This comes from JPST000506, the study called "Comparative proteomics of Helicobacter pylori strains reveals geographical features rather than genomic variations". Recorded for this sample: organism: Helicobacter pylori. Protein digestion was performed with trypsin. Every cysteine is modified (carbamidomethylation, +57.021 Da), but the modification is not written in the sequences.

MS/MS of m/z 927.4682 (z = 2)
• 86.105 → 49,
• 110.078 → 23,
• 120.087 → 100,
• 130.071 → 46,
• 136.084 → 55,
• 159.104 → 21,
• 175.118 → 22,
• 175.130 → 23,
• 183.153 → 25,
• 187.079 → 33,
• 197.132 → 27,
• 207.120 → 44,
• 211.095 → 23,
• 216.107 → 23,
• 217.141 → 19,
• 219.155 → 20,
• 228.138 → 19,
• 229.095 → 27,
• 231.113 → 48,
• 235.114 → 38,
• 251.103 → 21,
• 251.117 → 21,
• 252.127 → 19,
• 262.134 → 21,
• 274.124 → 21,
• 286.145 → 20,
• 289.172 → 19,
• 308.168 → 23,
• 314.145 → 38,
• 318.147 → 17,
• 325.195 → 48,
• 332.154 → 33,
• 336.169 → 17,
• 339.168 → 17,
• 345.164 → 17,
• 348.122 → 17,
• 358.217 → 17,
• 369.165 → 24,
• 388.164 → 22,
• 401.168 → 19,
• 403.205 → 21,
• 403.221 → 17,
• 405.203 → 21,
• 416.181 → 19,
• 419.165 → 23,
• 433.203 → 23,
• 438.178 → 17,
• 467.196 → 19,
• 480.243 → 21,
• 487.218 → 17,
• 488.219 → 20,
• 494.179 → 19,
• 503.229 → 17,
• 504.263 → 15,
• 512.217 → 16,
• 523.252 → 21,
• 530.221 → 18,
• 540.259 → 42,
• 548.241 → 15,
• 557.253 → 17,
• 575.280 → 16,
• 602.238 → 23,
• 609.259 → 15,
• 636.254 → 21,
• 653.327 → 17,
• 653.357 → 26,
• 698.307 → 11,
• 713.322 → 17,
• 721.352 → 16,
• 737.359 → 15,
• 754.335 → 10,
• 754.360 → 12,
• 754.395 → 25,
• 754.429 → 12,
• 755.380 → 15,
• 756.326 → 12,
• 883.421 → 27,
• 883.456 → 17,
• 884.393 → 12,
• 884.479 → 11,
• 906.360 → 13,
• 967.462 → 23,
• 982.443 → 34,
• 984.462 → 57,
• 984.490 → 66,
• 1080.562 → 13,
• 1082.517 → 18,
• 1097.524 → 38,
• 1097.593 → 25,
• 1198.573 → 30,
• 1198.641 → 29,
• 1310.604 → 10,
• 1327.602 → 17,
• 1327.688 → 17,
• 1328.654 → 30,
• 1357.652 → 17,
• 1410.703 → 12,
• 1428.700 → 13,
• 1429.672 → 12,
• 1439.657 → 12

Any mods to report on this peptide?
No modification to report.

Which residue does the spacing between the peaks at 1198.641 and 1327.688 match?
Here the gap is 129.047, a match for glutamate (E) with its residue mass of 129.043.

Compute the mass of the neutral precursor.
The value is 1852.922 Da, the product of (m/z − 1.00728) and 2.

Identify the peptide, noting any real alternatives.
PLNTTETITETLHNNR
Confidence: confident

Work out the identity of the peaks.
984.490  y8
325.195  b3
540.259  y4
1198.641  y10
883.421  y7
653.357  y5
183.153  a2
754.395  y6
1097.593  y9
967.462  y8-NH3
308.168  b3-NH3
175.118  y1
523.252  y4-NH3
403.205  y3
289.172  y2
1082.517  b10-H2O
1327.688  y11
737.359  y6-NH3
1080.562  y9-NH3
1428.700  y12
1410.703  y12-H2O
1310.604  y11-NH3